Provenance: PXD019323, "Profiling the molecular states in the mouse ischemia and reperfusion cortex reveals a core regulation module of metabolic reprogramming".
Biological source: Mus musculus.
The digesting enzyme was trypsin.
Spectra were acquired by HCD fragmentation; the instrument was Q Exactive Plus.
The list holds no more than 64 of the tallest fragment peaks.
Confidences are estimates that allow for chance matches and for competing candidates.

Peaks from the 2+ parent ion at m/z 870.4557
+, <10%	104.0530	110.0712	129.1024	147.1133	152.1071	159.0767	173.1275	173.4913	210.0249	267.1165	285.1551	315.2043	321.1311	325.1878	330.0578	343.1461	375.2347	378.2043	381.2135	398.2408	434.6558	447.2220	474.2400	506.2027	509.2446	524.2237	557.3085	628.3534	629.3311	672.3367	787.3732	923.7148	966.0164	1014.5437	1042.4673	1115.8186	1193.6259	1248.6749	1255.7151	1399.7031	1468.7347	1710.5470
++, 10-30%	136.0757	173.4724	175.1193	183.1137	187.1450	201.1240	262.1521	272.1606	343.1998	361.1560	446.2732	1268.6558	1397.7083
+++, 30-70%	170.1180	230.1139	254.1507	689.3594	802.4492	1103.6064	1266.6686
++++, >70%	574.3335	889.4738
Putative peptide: ISAAMYK(+86.04)SLDQAISR
Match confidence: high
Molecular formula: C75H126N20O25S; Precursor mass error: +2.6 ppm; Explained intensity: 74%; Cleavages seen: 13 of 14; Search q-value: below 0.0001; From protein: Cytoplasmic FMR1-interacting protein 2 (Cyfip2, Q5SQX6); Location: 771-785; Residues the ladder does not order: I1-S2
Explained peaks: 104.05 = M immonium, 136.08 = Y immonium, 159.08 = SA internal, 173.13 = a2, 175.12 = y1, 183.11 = b2-H2O, 201.12 = b2, 230.11 = SAA internal, 254.15 = b3-H2O, 262.15 = y2, 272.16 = b3, 315.20 = a4, 325.19 = b4-H2O, 343.20 = b4, 361.16 = SAAM internal, 375.23 = y3, 378.20 = YK(+86.04) internal, 446.27 = y4, 474.24 = b5, 509.24 = MYK(+86.04) internal, 557.31 = y5-NH3, 574.33 = y5, 672.34 = y6-NH3, 689.36 = y6, 802.45 = y7, 889.47 = y8, 1103.61 = y9, 1248.67 = y10-H2O, 1266.67 = y10, 1397.71 = y11, 1468.73 = y12